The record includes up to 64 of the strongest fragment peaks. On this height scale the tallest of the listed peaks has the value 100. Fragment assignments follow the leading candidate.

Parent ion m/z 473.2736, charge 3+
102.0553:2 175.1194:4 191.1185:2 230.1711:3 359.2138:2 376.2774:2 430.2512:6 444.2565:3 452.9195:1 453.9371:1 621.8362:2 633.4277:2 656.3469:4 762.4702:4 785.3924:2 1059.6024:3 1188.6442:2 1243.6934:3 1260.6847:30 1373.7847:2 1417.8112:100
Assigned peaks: 175.1194 -> y1 +R, 633.4277 -> y3 +TK[+229.1629], 762.4702 -> y4 +E, 1059.6024 -> y7 +APE, 359.2138 -> b1 +[+229.1629]-E, 430.2512 -> b2 +A, 656.3469 -> b4 +PE, 785.3924 -> b5 +E, 1243.6934 -> b7 +TK[+229.1629], 1417.8112 -> prec, 102.0553 -> immonium E, 230.1711 -> intact tag
Matches:
1) [+229.1629]-EAPEETK[+229.1629]R | 99%
Mass error: +0.8 ppm
Matched intensity: 75%
Bonds covered: 5 of 7
Source protein: Dedicator of cytokinesis protein 10 (Dock10, Q8BZN6)
Taxon: Mus musculus
Precursor neutral mass: 1416.799 Da
Residues the ladder does not order: P3-E4, T6-K7

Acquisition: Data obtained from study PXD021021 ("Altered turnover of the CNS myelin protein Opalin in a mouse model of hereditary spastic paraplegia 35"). This one is from Mus musculus. The sample: material: brain myelin; mixed conditions: wild type and FA2H knockout at 6, 13 and 17 months. The digesting enzyme was trypsin. Acquisition instrument: LTQ Orbitrap Velos. Fragment m/z values are singly charged equivalents where a charge could be assigned, and as recorded otherwise.